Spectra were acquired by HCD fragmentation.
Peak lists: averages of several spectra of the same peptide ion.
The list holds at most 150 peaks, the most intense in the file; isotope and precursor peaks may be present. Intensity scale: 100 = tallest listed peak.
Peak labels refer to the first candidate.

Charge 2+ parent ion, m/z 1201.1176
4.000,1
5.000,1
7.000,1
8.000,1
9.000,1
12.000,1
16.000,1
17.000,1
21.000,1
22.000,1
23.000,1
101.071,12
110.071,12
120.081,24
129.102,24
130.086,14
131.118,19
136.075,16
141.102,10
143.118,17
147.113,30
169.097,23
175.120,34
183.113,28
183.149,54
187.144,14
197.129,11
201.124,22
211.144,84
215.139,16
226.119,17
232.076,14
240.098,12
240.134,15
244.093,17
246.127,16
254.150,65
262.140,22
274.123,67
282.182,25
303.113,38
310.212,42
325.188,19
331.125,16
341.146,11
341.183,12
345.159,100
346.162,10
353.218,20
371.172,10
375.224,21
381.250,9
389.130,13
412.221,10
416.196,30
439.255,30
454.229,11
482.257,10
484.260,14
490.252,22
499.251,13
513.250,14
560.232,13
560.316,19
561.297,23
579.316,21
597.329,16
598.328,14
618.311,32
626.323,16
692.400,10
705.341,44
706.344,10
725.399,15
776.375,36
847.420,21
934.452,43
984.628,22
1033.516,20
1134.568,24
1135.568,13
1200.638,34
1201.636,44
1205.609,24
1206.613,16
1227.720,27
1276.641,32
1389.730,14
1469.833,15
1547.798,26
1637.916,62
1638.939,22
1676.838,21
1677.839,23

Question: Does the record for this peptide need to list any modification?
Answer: Yes, it is modified: carbamidomethylation on C2.

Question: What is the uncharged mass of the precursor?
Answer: Using (m/z − 1.00728) × 2, the mass is 2400.221 Da.

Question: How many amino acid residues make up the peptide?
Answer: A total of 25 residues.

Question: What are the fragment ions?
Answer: 129.102: y1-H2O; 130.086: y1-NH3; 147.113: y1; 240.134: internal AAP; 244.093: internal GAD; 246.127: a2; 262.140: y2; 274.123: b2; 282.182: internal APL; 303.113: internal C(cam)AA; 310.212: internal PLV; 331.125: internal SGAD; 345.159: b3; 346.162: b3 iso1; 353.218: internal AAPL; 375.224: y3; 381.250: internal APLV; 416.196: b4; 439.255: internal PLVE; 490.252: y4; 513.250: b5; 561.297: y5; 597.329: internal PLVEGT; 618.311: y6; 705.341: y7; 706.344: y7 iso1; 725.399: b7; 776.375: y8; 847.420: y9; 934.452: y10; 1033.516: y11; 1134.568: y12; 1135.568: y12 iso1; 1205.609: y13; 1206.613: y13 iso1; 1276.641: y14; 1389.730: y15; 1547.798: y17; 1676.838: y18; 1677.839: y18 iso1

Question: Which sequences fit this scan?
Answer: {"LC(cam)AAPLVEGTLAATVSAASGADIDK": 0.99}

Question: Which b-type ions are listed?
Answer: b2, b3, b4, b5 and b7.

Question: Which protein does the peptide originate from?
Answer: PEP-dependent dihydroxyacetone kinase, phosphoryl donor subunit DhaM (dhaM, P37349), residues 95 to 119.

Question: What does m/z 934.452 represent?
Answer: m/z 934.452 corresponds to y10, i.e. the last 10 residues (SAASGADIDK), charge 1+.

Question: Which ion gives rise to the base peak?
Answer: That's b3 at m/z 345.159, in other words the first 3 residues (LCA), charge 1+.